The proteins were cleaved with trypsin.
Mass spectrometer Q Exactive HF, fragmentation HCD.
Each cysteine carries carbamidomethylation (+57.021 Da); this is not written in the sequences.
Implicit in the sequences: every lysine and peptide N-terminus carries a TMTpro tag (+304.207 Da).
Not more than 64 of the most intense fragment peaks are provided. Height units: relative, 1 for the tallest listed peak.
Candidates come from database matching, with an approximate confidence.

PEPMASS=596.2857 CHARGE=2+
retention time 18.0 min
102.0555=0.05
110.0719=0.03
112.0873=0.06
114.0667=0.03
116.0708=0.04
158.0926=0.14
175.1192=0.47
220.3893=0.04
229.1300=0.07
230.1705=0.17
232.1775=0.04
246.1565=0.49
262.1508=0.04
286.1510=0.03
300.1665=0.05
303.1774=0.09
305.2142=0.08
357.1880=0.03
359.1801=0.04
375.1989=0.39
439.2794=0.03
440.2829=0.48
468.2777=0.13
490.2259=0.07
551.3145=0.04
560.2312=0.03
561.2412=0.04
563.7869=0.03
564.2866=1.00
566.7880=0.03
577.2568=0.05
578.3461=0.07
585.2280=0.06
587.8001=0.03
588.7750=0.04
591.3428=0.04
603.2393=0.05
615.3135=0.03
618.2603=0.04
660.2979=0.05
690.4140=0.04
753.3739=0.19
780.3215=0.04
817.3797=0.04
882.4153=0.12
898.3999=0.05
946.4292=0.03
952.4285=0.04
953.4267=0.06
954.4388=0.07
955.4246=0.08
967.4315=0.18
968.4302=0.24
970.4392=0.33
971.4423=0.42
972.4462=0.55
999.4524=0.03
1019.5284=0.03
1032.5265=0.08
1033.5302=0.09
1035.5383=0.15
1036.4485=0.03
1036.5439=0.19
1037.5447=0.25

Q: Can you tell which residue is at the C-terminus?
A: Arginine, symbol R.

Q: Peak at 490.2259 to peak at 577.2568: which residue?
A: Difference 87.0309, in line with serine (S) (residue mass 87.0320).

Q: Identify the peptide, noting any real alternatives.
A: YM[Oxidation]SDEAR
Est. probability: 99%

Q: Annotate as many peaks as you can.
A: y1 175.1192, y2 246.1565, y3 375.1989, y4 490.2259, y5 577.2568, b1 468.2777, b2 615.3135, b4 817.3797, y1-NH3 158.0926, y2-NH3 229.1300, y3-H2O 357.1880, y5-NH3 560.2312, y6-CH4SO 660.2979, b2-CH4SO 551.3145, b4-CH4SO 753.3739, b5-CH4SO 882.4153, a1 440.2829, precursor-CH4SO 2+ 564.2866, imm(E) 102.0555, imm(R-NH3) 112.0873, tag ion 305.2142

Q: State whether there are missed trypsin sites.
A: No site was missed.

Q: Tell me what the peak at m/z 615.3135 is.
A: The signal at m/z 615.3135 corresponds to b2, namely the first 2 residues (YM), charge 1+.